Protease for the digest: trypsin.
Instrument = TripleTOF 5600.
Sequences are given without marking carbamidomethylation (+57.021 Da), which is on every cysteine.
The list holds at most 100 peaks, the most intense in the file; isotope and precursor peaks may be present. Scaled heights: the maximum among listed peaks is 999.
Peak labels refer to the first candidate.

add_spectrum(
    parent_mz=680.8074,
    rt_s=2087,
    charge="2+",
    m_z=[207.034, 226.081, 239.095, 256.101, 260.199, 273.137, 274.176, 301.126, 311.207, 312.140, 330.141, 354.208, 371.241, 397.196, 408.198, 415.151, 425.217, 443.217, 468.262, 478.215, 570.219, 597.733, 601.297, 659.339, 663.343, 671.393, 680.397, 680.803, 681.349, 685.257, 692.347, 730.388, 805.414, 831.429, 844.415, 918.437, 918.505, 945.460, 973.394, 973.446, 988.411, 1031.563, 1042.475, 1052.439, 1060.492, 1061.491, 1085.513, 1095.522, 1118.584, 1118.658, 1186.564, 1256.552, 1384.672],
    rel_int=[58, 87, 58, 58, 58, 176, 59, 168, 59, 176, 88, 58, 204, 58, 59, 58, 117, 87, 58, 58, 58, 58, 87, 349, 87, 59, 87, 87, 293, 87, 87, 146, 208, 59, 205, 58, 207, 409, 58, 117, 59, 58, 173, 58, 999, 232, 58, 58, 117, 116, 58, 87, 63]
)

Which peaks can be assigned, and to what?
y3 +PVR = 371.241, y5 +CQ = 659.339, y7 +NA = 844.415, y8 +T = 945.460, y9 +D = 1060.492, b2 +NW = 301.126, y3-NH3 = 354.208, y9-H2O = 1042.475, b6-NH3 = 685.257, a2 = 273.137, y9 iso1 = 1061.491

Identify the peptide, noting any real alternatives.
NWDTNACQPVR
Reliability: 99%
Competing matches: none

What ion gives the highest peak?
The ion y9 accounts for m/z 1060.492: the last 9 residues (DTNACQPVR), charge 1+.